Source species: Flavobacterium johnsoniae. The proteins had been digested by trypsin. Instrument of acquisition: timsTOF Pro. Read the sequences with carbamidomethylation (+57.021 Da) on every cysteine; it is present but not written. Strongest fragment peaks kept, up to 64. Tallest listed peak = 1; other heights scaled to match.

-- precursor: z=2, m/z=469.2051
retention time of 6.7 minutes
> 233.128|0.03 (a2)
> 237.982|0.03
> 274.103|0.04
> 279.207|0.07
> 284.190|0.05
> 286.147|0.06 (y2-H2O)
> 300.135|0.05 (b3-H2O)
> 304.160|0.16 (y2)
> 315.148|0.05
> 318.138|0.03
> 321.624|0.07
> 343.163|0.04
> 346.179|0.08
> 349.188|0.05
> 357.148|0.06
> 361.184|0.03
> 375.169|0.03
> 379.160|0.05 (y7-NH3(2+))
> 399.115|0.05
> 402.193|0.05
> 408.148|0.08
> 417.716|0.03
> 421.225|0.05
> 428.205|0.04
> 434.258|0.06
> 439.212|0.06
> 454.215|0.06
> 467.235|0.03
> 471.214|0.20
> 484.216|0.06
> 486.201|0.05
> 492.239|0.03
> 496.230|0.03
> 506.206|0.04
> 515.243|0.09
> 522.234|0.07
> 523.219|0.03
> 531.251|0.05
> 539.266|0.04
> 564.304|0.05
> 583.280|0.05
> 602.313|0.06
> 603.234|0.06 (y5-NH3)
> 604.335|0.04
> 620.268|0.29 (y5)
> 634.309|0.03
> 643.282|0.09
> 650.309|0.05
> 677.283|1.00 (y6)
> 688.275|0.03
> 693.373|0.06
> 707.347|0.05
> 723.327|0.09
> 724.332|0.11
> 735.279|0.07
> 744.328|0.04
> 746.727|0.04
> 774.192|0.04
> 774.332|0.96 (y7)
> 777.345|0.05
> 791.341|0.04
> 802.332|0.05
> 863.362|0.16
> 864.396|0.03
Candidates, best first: {"YPGNSDER": "98%"}
Modified residues: none
Formula: C38H56N12O16
Calculated mass: 936.3937 Da
Error: +2.0 ppm
Share of listed intensity explained: 46%
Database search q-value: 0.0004
Observed mass: 936.396 Da